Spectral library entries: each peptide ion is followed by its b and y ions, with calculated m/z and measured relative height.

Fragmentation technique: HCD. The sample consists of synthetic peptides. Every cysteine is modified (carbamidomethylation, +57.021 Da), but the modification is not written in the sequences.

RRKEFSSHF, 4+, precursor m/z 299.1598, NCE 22
166.086 Th, 100 "y1"
190.787 Th, 10 "b4^3+"
221.156 Th, 31 "b3^2+"
239.108 Th, 10 "y4^2+"
239.810 Th, 21 "b5^3+"
268.821 Th, 14 "b6^3+"
285.677 Th, 45 "b4^2+"
303.145 Th, 57 "y2"
343.518 Th, 64 "b8^3+"
359.211 Th, 14 "b5^2+"
390.177 Th, 95 "y3"
402.727 Th, 16 "b6^2+"
446.243 Th, 78 "b7^2+"
477.209 Th, 83 "y4"
624.278 Th, 9 "y5"

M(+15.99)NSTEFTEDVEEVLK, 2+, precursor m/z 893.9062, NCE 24
147.113 Th, 14 "y1"
260.197 Th, 28 "y2"
262.086 Th, 100 "b2"
349.118 Th, 44 "b3"
359.265 Th, 16 "y3"
450.165 Th, 16 "b4"
488.308 Th, 19 "y4"
579.208 Th, 34 "b5"
617.350 Th, 24 "y5"
716.419 Th, 15 "y6"
726.276 Th, 16 "b6"
763.367 Th, 2 "y13^2+"
820.388 Th, 1 "y14^2+"
827.324 Th, 5 "b7"
831.446 Th, 33 "y7"
956.367 Th, 4 "b8"
960.488 Th, 41 "y8"
1061.536 Th, 87 "y9"
1071.394 Th, 4 "b9"
1170.462 Th, 6 "b10"
1208.604 Th, 99 "y10"
1299.505 Th, 4 "b11"
1337.647 Th, 52 "y11"
1428.547 Th, 6 "b12"
1438.695 Th, 53 "y12"
1525.727 Th, 38 "y13"
1527.616 Th, 6 "b13"
1639.770 Th, 5 "y14"
1640.700 Th, 4 "b14"

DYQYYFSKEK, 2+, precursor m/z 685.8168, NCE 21
147.113 Th, 18 "y1"
276.155 Th, 13 "y2"
279.098 Th, 34 "b2"
404.250 Th, 8 "y3"
407.156 Th, 66 "b3"
491.282 Th, 26 "y4"
546.772 Th, 78 "y8^2+"
570.219 Th, 32 "b4"
612.764 Th, 1 "b9^2+"
628.303 Th, 98 "y9^2+"
638.351 Th, 44 "y5"
733.283 Th, 16 "b5"
801.414 Th, 73 "y6"
880.351 Th, 8 "b6"
964.477 Th, 100 "y7"
967.383 Th, 4 "b7"
1092.536 Th, 29 "y8"
1095.478 Th, 2 "b8"
1224.521 Th, 16 "b9"

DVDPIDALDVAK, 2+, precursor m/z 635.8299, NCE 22
147.113 Th, 1 "y1"
215.103 Th, 39 "b2"
218.150 Th, 3 "y2"
317.218 Th, 2 "y3"
330.130 Th, 36 "b3"
422.742 Th, 2 "y8^2+"
427.182 Th, 4 "b4"
432.245 Th, 4 "y4"
471.269 Th, 100 "y9^2+"
528.782 Th, 82 "y10^2+"
540.266 Th, 3 "b5"
545.329 Th, 3 "y5"
616.366 Th, 5 "y6"
655.293 Th, 1 "b6"
726.330 Th, 2 "b7"
731.393 Th, 17 "y7"
839.415 Th, 3 "b8"
844.477 Th, 6 "y8"
941.530 Th, 72 "y9"
1053.510 Th, 2 "b10"
1056.557 Th, 58 "y10"

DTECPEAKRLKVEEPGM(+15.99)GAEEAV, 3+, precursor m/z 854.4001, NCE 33
118.086 Th, 86 "y1"
189.123 Th, 100 "y2"
217.082 Th, 46 "b2"
318.166 Th, 6 "y3"
346.124 Th, 38 "b3"
506.155 Th, 25 "b4"
664.835 Th, 8 "b11^2+"
778.891 Th, 9 "b13^2+"
843.412 Th, 39 "b14^2+"
876.377 Th, 7 "y9"
879.956 Th, 6 "y16^2+"
891.938 Th, 6 "b15^2+"
920.449 Th, 22 "b16^2+"
993.967 Th, 13 "b17^2+"
1022.477 Th, 16 "b18^2+"
1057.996 Th, 23 "b19^2+"
1122.517 Th, 14 "b20^2+"

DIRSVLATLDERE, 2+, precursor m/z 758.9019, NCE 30
148.060 Th, 7 "y1"
229.118 Th, 1 "b2"
304.162 Th, 9 "y2"
385.219 Th, 3 "b3"
433.204 Th, 46 "y3"
644.846 Th, 3 "y11^2+"
661.315 Th, 3 "y5"
685.375 Th, 7 "b12^2+"
701.388 Th, 100 "y12^2+"
755.441 Th, 3 "b7"
762.363 Th, 2 "y6"
833.400 Th, 3 "y7"
856.489 Th, 2 "b8"
946.484 Th, 3 "y8"
969.573 Th, 8 "b9"
1084.600 Th, 30 "b10"
1132.584 Th, 5 "y10"
1213.642 Th, 2 "b11"

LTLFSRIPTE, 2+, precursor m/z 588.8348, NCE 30
148.060 Th, 8 "y1"
215.139 Th, 48 "b2"
249.108 Th, 6 "y2"
328.223 Th, 3 "b3"
346.161 Th, 40 "y3"
359.716 Th, 2 "b6^2+"
425.227 Th, 2 "y7^2+"
459.245 Th, 4 "y4"
481.769 Th, 4 "y8^2+"
615.346 Th, 9 "y5"
702.378 Th, 66 "y6"
718.425 Th, 20 "b6"
831.509 Th, 27 "b7"
849.446 Th, 100 "y7"
962.531 Th, 78 "y8"
1029.609 Th, 4 "b9"
1063.578 Th, 21 "y9"

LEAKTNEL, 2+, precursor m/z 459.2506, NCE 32
132.102 Th, 38 "y1"
243.134 Th, 91 "b2"
261.145 Th, 7 "y2"
314.171 Th, 6 "b3"
329.182 Th, 8 "b6^2+"
375.187 Th, 4 "y3"
393.703 Th, 3 "b7^2+"
442.266 Th, 3 "b4"
476.235 Th, 12 "y4"
543.314 Th, 6 "b5"
604.330 Th, 23 "y5"
657.357 Th, 25 "b6"
675.367 Th, 100 "y6"
786.399 Th, 39 "b7"
804.410 Th, 55 "y7"

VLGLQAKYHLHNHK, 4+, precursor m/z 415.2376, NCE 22
147.113 Th, 2 "y1"
213.160 Th, 8 "b2"
324.682 Th, 2 "y5^2+"
425.895 Th, 3 "y10^3+"
463.590 Th, 3 "y11^3+"
482.597 Th, 100 "y12^3+"
520.292 Th, 67 "y13^3+"
535.274 Th, 3 "y4"
538.791 Th, 2 "y8^2+"
574.310 Th, 8 "y9^2+"
638.339 Th, 9 "y10^2+"
694.881 Th, 2 "y11^2+"
723.392 Th, 3 "y12^2+"